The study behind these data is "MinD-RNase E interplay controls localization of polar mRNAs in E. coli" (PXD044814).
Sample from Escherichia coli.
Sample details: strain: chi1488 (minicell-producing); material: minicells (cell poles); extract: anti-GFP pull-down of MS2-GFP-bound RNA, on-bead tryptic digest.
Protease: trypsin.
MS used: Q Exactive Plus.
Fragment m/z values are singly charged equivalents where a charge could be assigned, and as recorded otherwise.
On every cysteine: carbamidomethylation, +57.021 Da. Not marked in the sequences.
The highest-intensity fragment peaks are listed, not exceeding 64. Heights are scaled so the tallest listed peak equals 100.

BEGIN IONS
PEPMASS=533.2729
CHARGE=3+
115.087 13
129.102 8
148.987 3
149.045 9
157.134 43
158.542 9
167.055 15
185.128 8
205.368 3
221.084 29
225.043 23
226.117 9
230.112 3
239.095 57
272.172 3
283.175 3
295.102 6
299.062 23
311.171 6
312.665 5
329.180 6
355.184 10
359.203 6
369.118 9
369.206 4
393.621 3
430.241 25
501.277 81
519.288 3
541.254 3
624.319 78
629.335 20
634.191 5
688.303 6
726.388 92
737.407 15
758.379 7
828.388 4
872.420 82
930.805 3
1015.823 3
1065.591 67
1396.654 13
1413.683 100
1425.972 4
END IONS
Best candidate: ALSTRNDNPQAASRP - 99%
PTMs: none; Elemental formula: C64H108N24O24; Theoretical neutral mass: 1596.7968 Da; Precursor error: +0.0 ppm; Intensity explained: 54%; Bond coverage: 8 of 14; Source protein: 3-oxoacyl-[acyl-carrier-protein] synthase 2 (fabF, P0AAI7); Residues: 208-222
Peaks accounted for: 157.134 (a2) | 185.128 (b2) | 226.117 (internal PQ) | 230.112 (internal AAS) | 272.172 (y2) | 355.184 (y7-NH3++) | 359.203 (y3) | 430.241 (y4) | 501.277 (y5) | 629.335 (y6) | 726.388 (y7) | 758.379 (b7) | 872.420 (b8) | 1396.654 (y13-NH3) | 1413.683 (y13)